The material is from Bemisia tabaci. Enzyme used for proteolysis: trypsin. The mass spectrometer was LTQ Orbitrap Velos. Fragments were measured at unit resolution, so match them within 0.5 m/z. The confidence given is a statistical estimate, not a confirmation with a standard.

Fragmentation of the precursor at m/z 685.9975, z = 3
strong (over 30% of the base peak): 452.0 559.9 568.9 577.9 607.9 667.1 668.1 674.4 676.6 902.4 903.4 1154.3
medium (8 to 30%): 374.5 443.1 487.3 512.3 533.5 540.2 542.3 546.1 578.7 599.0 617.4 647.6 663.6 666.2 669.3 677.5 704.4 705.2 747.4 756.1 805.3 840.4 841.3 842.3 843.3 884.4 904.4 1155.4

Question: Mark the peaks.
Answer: 902.4 (y10+); 568.9 (b12-H2O++); 577.9 (b12++); 903.4 (y10+ iso1); 607.9 (y14++); 676.6 (b14++); 1154.3 (b12+); 546.1 (y6+); 617.4 (y7+ or b13-H2O++); 704.4 (y8+); 1155.4 (b12+ iso1); 805.3 (y9+); 884.4 (y10-H2O+ or y19++); 756.1 (b16++); 487.3 (y11++); 705.2 (y8+ iso1); 542.3 (b11++); 540.2 (b5+)

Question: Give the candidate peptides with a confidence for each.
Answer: MASIHQSSPGSAPTSAGDVGAK
Confidence in the match: firm, 99%

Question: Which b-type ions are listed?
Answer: b5, b11, b12, b14 and b16.

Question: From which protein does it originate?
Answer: Nucleoprotein TPR (BEMITA_LOCUS7858, A0A9P0AAC6), residues 1164 to 1185.

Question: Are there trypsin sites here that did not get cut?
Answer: No, none.

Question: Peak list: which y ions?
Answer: y6, y8, y9, y10, y11 and y14.